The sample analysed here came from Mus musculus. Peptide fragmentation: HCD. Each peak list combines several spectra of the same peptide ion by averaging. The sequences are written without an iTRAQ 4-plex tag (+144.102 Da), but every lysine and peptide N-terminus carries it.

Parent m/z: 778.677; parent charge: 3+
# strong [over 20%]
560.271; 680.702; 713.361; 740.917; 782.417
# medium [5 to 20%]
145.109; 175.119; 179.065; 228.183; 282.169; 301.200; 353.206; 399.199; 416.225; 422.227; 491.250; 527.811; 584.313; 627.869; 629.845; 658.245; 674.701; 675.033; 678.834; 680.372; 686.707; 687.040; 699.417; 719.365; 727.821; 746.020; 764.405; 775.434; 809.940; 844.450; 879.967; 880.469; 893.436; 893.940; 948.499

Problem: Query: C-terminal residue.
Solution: That is arginine (R).

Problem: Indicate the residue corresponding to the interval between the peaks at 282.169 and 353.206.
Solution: It works out to 71.037, which fits alanine (A) (residue mass 71.037).

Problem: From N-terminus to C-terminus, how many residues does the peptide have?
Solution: 18 residues.

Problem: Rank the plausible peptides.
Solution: HAS(ph)S(ph)S(ph)PESLKPTPAPGSR (95%)

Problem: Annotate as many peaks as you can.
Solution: 175.119 is y1 +R, 416.225 is y4 +PGS, 584.313 is y6 +PA, 782.417 is y8 +PT, 527.811 is y9^2+ +K, 627.869 is y11^2+ +SL, 740.917 is y13^2+ +PE, 282.169 is b1 +H, 353.206 is b2 +A, 399.199 is y4-17, 764.405 is y8-18, 775.434 is y14-98^2+, 422.227 is b3-98, 727.821 is b10-98^2+, 746.020 is parent-98^3+, 699.417 is int(PESLK), 145.109 is whole tag

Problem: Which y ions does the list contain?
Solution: y1, y4, y6, y8, y9, y11 and y13.

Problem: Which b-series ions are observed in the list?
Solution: b1 and b2.

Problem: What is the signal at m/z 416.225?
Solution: m/z 416.225 is y4: the last 4 residues (PGSR), charge 1+.